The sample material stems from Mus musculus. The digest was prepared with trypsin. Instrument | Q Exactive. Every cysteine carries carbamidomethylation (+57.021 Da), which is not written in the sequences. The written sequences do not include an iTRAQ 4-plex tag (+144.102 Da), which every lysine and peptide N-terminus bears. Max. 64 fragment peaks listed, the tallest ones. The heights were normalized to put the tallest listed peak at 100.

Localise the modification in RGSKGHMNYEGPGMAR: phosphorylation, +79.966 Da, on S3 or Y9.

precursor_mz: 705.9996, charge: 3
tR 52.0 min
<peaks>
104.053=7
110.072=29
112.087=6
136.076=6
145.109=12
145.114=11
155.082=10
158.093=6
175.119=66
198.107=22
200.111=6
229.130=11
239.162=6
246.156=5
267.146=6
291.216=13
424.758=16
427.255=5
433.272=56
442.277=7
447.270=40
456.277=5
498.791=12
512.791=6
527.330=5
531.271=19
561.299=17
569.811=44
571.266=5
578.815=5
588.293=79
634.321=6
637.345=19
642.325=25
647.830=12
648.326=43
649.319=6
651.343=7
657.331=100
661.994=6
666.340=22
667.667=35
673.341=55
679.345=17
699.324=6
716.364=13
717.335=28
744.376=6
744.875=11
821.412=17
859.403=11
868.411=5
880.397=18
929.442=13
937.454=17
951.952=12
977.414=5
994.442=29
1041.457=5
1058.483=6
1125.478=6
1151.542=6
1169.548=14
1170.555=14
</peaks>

Localization to S3 is in line with y8+ at 880.397, y9+ at 994.442 and y10+ at 1125.478; localization to Y9 is not. Answer: S3 (RGS(+79.97)KGHMNYEGPGMAR).

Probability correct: 99%
Assigned peaks: 104.053 -> immonium M; 110.072 -> immonium H; 112.087 -> immonium R-NH3; 136.076 -> immonium Y; 145.109 -> tag ion; 155.082 -> int. GP; 158.093 -> y1-NH3+; 175.119 -> y1+; 229.130 -> y2-NH3+; 246.156 -> y2+; 427.255 -> b3-H3PO4+; 447.270 -> b6-H3PO4++; 512.791 -> b7-H3PO4++; 531.271 -> y5+; 569.811 -> b8-H3PO4++; 571.266 -> y6-NH3+; 588.293 -> y6+; 651.343 -> b9-H3PO4++; 673.341 -> parent-H3PO4+++; 699.324 -> y7-H2O+; 717.335 -> y7+; 744.376 -> b11-H3PO4++; 744.875 -> b11-H3PO4++ 13C; 821.412 -> b13-H3PO4++; 859.403 -> y15-H3PO4++; 880.397 -> y8+; 977.414 -> y9-NH3+; 994.442 -> y9+; 1125.478 -> y10+